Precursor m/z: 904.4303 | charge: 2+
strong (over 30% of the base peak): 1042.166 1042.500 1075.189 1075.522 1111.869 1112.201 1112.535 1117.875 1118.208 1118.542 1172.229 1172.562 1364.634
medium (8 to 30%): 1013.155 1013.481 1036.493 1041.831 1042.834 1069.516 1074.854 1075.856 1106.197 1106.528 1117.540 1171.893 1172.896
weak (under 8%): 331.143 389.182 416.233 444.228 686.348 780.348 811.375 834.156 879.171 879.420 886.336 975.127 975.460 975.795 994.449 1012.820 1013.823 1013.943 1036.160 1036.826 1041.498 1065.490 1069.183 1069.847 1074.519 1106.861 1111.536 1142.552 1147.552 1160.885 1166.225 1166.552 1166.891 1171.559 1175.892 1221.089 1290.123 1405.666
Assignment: C[+57.0215]IGIPTTAGEIEFDER (possible)
Neutral mass: 1806.846 Da
Peak annotations: 331.143 b(3)+, 416.233 a(4)+, 444.228 b(4)+, 994.449 y(8)+, 1065.490 y(9)+, 1364.634 y(12)+

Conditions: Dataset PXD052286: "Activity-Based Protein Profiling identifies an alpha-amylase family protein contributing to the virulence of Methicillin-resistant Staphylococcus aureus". The material is from Staphylococcus aureus. The protease here was trypsin. Instrument and fragmentation method: LTQ Orbitrap, CID.